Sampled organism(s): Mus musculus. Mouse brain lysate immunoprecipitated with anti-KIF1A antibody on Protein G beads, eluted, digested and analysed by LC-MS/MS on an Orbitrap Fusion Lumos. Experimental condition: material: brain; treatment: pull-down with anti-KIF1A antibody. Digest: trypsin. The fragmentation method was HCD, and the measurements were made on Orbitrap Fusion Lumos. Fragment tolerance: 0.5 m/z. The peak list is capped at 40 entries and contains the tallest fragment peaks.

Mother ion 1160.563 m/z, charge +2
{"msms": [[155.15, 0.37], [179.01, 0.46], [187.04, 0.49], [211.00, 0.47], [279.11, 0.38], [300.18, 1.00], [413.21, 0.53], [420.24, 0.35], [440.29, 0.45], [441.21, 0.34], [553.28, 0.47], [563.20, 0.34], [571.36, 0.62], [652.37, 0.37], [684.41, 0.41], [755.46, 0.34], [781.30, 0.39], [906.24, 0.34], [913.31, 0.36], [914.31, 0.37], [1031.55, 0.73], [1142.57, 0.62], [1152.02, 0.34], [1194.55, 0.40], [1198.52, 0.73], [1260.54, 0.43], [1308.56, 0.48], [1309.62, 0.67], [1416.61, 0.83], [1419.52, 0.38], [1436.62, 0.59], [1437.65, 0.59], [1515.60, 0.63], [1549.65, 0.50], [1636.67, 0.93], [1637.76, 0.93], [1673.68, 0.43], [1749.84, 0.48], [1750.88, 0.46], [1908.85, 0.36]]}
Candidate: DALLSALSIQNYHLEC[Carboxymethyl]NETK
Confidence in the match: 99%
Elemental formula: C99H158N26O36S
Theoretical neutral mass: 2319.1053 Da
Cleavages seen: 12 of 19
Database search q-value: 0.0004
Taxon: Mus musculus
Precursor neutral mass: 2319.111 Da
Order not fixed by the main ion series: D1-A2, S5-A6, H13-L14, C16-K20
Peak labels:
187.04	b2
300.18	b3
413.21	b4
553.28	b6-H2O
571.36	b6
652.37	y5
684.41	b7
781.30	y6
1031.55	y8
1194.55	y9
1308.56	y10
1436.62	y11
1437.65	y11+i
1549.65	y12
1636.67	y13
1637.76	y13+i
1749.84	y14
1750.88	y14+i